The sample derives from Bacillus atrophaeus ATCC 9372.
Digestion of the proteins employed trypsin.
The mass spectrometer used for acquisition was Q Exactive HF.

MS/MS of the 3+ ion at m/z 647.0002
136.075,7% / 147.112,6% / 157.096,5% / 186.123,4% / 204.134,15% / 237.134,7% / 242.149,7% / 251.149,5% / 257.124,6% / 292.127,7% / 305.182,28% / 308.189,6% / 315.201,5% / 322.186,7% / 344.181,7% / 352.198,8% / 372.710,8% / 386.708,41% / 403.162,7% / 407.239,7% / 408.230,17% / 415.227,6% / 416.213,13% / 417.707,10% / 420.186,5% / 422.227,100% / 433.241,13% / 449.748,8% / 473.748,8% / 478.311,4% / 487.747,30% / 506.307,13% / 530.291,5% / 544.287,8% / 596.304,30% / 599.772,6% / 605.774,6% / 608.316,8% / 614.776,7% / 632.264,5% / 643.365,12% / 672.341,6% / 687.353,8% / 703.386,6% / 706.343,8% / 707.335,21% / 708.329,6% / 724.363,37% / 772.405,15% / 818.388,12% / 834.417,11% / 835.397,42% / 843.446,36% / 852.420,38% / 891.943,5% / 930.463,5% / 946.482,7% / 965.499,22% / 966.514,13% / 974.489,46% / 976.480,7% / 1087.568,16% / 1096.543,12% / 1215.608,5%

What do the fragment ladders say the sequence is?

Precursor (3+) at m/z 647.0002: neutral mass 1937.979 Da.

Reading the y ions from the C-terminus, with water plus a proton (19.018) as the start:
y1 147.112: +128.094 = K
y2 204.134: +57.022 = G
y3 305.182: +101.048 = T
y4 433.241: +128.059 = Q
y5 596.304: +163.063 = Y
y6 724.363: +128.059 = Q
y7 852.420: +128.057 = Q
y8 965.499: +113.079 = L/I
y9 1096.543: +131.044 = M
Gap between the last y ion and the whole peptide (MH+): 842.44 = an unassigned stretch

b ladder, read from the N-terminal end, beginning with a proton (1.007):
b 157.096: +156.089 = a gap (could be R, or G + V, in either order)
b 407.239: +250.143 = a gap (could be H + L/I, in either order)
b 506.307: +99.068 = V
b 643.365: +137.058 = H
b 772.405: +129.040 = E
b 843.446: +71.041 = A
b 974.489: +131.043 = M
b 1087.568: +113.079 = L/I

From these steps alone: [156.089 Da][250.143 Da]VHEAMLQQYQTGK. Any L could be I.

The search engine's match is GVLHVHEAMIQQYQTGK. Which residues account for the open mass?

156.089 Da is GV, whose residues add up to 156.090.
250.143 Da is LH, whose residues add up to 250.143.
Peptide mass: 1937.978 Da (calculated).

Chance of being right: 0.99
Annotated peaks: 136.08 [immonium Y], 147.11 [y1], 157.10 [b2], 186.12 [y2-H2O], 204.13 [y2], 237.13 [HV internal], 242.15 [IQ internal], 251.15 [LH internal], 257.12 [QQ internal], 292.13 [QY internal], 305.18 [y3], 322.19 [b6²⁺], 386.71 [b7²⁺], 407.24 [b4], 415.23 [y4-H2O], 416.21 [y4-NH3], 417.71 [y7-H2O²⁺], 420.19 [QQY internal], 422.23 [b8²⁺], 433.24 [y4], 478.31 [a5], 487.75 [b9²⁺], 506.31 [b5], 544.29 [b10²⁺], 596.30 [y5], 608.32 [b11²⁺], 643.37 [b6], 672.34 [b12²⁺], 706.34 [y6-H2O], 707.34 [y6-NH3], 708.33 [y12-H2O²⁺], 724.36 [y6], 772.41 [b7], 834.42 [y7-H2O], 835.40 [y14²⁺], 843.45 [b8], 852.42 [y7], 891.94 [y15²⁺], 965.50 [y8], 974.49 [b9], 1087.57 [b10], 1096.54 [y9]